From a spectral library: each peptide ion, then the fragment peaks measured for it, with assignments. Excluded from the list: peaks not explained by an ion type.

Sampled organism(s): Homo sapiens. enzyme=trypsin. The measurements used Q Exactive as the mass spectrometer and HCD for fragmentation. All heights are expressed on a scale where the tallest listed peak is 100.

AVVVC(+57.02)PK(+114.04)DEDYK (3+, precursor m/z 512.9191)
102.056 5 E immonium
129.103 23 y(1)-18
130.087 13 y(1)-17
133.043 30 C(cam) immonium
136.076 10 Y immonium
143.118 100 a(2)
147.113 18 y(1)
171.113 38 b(2)
171.150 34 int(VV-28)
199.144 16 int(VV)
232.112 3 int(VC(+57.02)-28)
260.107 8 int(VC(+57.02))
270.181 4 b(3)
310.177 39 y(2)
340.199 4 int(PK(+114.04))
359.175 7 int(VVC(+57.02))
425.202 2 y(3)
455.226 3 int(PK(+114.04)D)
500.229 3 int(C(+57.02)PK(+114.04))
504.736 14 y(7)^2
554.245 4 y(4)
575.746 3 y(8)-18^2
576.239 5 y(8)-17^2
584.270 2 int(PK(+114.04)DE)
584.754 10 y(8)^2
669.275 7 y(5)
699.296 14 int(PK(+114.04)DED)
862.361 3 int(PK(+114.04)DEDY)
911.414 3 y(6)
990.452 3 y(7)-18
1008.466 22 y(7)
1168.499 6 y(8)
Confidence in the match: very high

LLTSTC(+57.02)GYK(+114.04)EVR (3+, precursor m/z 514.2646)
102.056 8 E immonium
133.043 14 C(cam) immonium
136.076 17 Y immonium
161.092 17 int(TS-28)
171.077 12 int(TS-18)
175.119 39 y(1)
187.144 8 int(LT-28)
189.087 16 int(TS)
197.129 9 int(LT-18)
199.181 100 a(2)
215.139 44 int(LT)
227.176 24 b(2)
262.086 11 int(TC(+57.02))
274.188 29 y(2)
403.231 21 y(3)
554.766 9 y(8)-18^2
563.771 14 y(8)^2
607.288 5 y(9)^2
645.370 23 y(4)
808.433 13 y(5)
865.455 43 y(6)
1025.487 25 y(7)
1126.532 10 y(8)
1213.569 5 y(9)
Confidence in the match: very high

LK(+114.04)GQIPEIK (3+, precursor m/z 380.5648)
129.103 69 y(1)-18
130.087 28 y(1)-17
147.113 56 y(1)
242.187 12 y(2)-18
243.650 43 y(4)^2
260.197 86 y(2)
339.204 10 b(2)-17
340.187 30 int(IPE)
356.229 18 b(2)
371.229 27 y(3)-18
389.242 10 y(3)
413.251 10 b(3)
428.227 22 int(K(+114.04)GQ)
486.294 100 y(4)
524.283 12 b(4)-17
541.311 37 b(4)
Confidence in the match: very high

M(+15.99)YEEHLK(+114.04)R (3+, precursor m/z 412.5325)
102.056 32 E immonium
110.072 100 H immonium
136.076 51 Y immonium
175.119 67 y(1)
283.112 15 a(2)
334.204 51 y(4)^2
376.152 11 b(3)-64
389.720 16 y(5)-18^2
391.201 97 precursor-64^3
398.725 13 y(5)^2
417.258 76 y(2)
454.242 37 y(6)-18^2
463.249 11 y(6)^2
505.195 17 b(4)-64
530.342 79 y(3)
544.779 12 y(7)^2
667.401 23 y(4)
Confidence in the match: very high